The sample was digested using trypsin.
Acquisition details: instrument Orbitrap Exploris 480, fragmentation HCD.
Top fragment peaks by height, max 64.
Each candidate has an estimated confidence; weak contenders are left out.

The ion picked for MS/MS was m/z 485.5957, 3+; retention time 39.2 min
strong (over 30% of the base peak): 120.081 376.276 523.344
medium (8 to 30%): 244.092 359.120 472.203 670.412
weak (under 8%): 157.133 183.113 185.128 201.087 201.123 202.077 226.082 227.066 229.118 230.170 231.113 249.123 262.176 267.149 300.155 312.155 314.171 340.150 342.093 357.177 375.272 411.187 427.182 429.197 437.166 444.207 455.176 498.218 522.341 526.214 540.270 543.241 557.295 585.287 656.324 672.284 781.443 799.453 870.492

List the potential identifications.
LDQDLAEFFK[TMT6plex] (confidence 99%)

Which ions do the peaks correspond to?
imm. F 120.081, LA-CO internal 157.133, LA internal 185.128, AE internal 201.087, a(2) 201.123, b(2) 229.118, intact tag 230.170, DQ internal 244.092, y(2)²⁺ 262.176, DLA internal 300.155, LAE internal 314.171, b(3)-NH3 340.150, b(3) 357.177, DQD internal 359.120, y(1) 376.276, DLAE internal 429.197, a(4) 444.207, b(4)-NH3 455.176, b(4) 472.203, y(2) 523.344, a(5) 557.295, b(5) 585.287, b(6) 656.324, y(3) 670.412, y(4)-H2O 781.443, y(4) 799.453, y(5) 870.492

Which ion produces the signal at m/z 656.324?
For m/z 656.324, the assignment is b(6): the first 6 residues (LDQDLA), charge 1+.

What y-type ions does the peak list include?
y1, y2, y3, y4 and y5.

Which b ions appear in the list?
b2, b3, b4, b5 and b6.